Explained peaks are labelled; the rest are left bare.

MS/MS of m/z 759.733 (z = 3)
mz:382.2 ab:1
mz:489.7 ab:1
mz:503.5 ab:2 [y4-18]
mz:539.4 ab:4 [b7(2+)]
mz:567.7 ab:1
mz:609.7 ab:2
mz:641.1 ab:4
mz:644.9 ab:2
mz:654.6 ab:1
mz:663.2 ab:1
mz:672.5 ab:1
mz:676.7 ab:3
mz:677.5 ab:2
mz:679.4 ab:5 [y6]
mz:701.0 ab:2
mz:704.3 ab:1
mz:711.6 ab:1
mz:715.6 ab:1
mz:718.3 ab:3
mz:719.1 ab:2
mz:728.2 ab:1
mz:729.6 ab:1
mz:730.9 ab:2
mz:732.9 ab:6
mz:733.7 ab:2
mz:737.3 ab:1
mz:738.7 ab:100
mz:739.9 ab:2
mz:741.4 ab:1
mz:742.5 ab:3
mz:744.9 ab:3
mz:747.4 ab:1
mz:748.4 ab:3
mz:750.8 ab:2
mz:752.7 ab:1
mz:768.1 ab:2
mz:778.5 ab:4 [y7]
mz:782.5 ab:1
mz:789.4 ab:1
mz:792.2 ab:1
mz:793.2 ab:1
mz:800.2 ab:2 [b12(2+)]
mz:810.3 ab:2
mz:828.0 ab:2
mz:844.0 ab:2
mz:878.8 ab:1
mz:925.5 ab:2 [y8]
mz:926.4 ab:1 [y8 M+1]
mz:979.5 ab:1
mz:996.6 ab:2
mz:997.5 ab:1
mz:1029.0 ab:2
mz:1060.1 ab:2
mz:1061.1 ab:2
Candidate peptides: {"(+229.16)-K(+229.16)GFGGTAGM(+15.99)AFVGTVC(+57.02)SR": "99%"}
Modified residues: a TMT 6/10/11-plex tag on the N-terminus, a TMT 6/10/11-plex tag on K1, oxidation on M9 and carbamidomethylation on C16
Chemical formula: C93[13C]8H163N25[15N]2O28S2
Matched intensity: 11%
Cleavages seen: 4 of 17
From protein: Disintegrin and metalloproteinase domain-containing protein 9 (ADAM9, Q13443)
Location: 307-324
Taxon: Homo sapiens
Precursor neutral mass: 2276.177 Da
Order not shown by the fragments: K1-A7, G8-A10, G13-R18

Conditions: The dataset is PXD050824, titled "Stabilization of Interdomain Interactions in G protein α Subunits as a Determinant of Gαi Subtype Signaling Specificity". The sample is from Homo sapiens. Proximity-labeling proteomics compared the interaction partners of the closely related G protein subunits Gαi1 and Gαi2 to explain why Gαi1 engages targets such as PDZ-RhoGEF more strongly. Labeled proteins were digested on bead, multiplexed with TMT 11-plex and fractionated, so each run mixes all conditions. Peptides were produced with trypsin as the protease. Instrument and fragmentation method: Orbitrap Fusion, CID. Fragment masses are of low resolution, good to about 0.5 m/z.